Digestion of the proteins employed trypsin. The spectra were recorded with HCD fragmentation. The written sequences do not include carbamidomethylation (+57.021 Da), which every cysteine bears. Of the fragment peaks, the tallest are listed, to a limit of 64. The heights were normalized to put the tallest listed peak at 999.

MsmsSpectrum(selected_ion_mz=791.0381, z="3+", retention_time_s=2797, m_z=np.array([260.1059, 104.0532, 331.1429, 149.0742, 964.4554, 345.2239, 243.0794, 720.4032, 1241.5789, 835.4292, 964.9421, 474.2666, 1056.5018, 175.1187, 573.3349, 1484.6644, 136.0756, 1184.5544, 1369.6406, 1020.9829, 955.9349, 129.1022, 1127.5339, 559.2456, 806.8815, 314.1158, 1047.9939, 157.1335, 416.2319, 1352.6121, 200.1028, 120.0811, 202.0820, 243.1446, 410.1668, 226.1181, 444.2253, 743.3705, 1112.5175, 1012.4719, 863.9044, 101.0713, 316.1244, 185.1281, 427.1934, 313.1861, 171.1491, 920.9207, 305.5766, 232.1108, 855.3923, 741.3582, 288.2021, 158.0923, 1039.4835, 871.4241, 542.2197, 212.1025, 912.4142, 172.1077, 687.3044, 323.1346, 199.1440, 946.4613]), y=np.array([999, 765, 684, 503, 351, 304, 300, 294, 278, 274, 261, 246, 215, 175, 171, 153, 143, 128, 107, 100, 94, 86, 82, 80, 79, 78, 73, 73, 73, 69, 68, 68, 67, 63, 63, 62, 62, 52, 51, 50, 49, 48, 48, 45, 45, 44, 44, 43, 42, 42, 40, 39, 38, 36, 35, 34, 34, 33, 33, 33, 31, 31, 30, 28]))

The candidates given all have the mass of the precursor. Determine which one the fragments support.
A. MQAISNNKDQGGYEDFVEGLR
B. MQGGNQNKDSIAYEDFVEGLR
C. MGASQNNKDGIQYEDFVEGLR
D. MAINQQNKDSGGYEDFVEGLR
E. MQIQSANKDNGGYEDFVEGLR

Best fit: A
Looking at matched b and y ions, we get 20 for A, 11 for B, 11 for C, 11 for D and 13 for E.

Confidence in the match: 99%
Assignments:
imm(Q): 101.0713
imm(M): 104.0532
imm(F): 120.0811
imm(Y): 136.0756
int(AI-CO): 157.1335
y1-NH3: 158.0923
int(QA-CO): 172.1077
y1: 175.1187
int(AI): 185.1281
int(QA): 200.1028
int(SN): 202.0820
a2: 232.1108
b2-NH3: 243.0794
int(NK): 243.1446
b2: 260.1059
y2: 288.2021
int(QAI): 313.1861
b3-NH3: 314.1158
int(SNN): 316.1244
b3: 331.1429
y3: 345.2239
a4: 416.2319
b4: 444.2253
y4: 474.2666
y5: 573.3349
y6: 720.4032
y14++: 806.8815
y7: 835.4292
y15-NH3++: 855.3923
y15++: 863.9044
y16-NH3++: 912.4142
y16++: 920.9207
y8-H2O: 946.4613
y17-NH3++: 955.9349
y18-NH3++: 1012.4719
y18++: 1020.9829
y19-NH3++: 1047.9939
y19++: 1056.5018
b10-H2O: 1112.5175
y9: 1127.5339
y10: 1184.5544
y11: 1241.5789
y12-NH3: 1352.6121
y12: 1369.6406
y13: 1484.6644